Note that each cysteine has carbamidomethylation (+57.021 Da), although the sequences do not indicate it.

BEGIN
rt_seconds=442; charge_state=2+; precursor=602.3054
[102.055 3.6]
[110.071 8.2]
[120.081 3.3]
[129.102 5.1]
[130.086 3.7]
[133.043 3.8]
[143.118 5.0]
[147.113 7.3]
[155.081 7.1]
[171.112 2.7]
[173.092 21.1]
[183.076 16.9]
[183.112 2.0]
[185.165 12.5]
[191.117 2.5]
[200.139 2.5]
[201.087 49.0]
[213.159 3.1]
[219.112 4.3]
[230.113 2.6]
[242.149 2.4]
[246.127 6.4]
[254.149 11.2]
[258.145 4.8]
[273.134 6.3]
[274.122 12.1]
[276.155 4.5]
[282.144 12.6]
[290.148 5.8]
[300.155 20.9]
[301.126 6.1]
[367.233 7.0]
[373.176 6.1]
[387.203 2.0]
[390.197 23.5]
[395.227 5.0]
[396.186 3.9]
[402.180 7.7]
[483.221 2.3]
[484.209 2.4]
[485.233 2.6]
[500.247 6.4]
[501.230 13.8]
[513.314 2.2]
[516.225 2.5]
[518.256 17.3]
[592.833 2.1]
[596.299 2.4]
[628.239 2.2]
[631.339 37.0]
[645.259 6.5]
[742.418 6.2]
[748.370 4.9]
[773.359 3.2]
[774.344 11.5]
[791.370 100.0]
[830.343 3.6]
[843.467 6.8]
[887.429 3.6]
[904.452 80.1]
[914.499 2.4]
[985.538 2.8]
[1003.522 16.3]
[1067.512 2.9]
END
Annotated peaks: y1 +K at 147.113 | y2 +E at 276.155 | y3 +N at 390.197 | y4 +Q at 518.256 | y5 +L at 631.339 | y6 +C at 791.370 | y6++ at 396.186 | y7 +I at 904.452 | y8 +V at 1003.522 | b2 +EA at 201.087 | b3 +V at 300.155 | y1-H2O at 129.102 | y1-NH3 at 130.086 | y2-H2O at 258.145 | y4-H2O at 500.247 | y4-NH3 at 501.230 | y6-H2O at 773.359 | y6-NH3 at 774.344 | y7-NH3 at 887.429 | b2-H2O at 183.076 | b3-H2O at 282.144 | b4-H2O at 395.227 | a1 at 102.055 | a2 at 173.092 | internal AV-CO at 143.118 | internal AV at 171.112 | internal VI-CO at 185.165 | internal VI at 213.159 | internal LQ at 242.149 | internal IC-CO at 246.127 | internal IC at 274.122 | internal ICL at 387.203 | internal CLQ at 402.180 | internal LQNE at 485.233 | internal CLQN at 516.225 | imm. C(cam) at 133.043
Potential peptides:
#1 EAVICLQNEK (very strong)
PTMs: only the fixed ones

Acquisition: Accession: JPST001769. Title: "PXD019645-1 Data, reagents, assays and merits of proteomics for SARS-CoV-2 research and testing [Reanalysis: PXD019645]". The sample was digested using trypsin. Mass spectrometer: Orbitrap Fusion Lumos.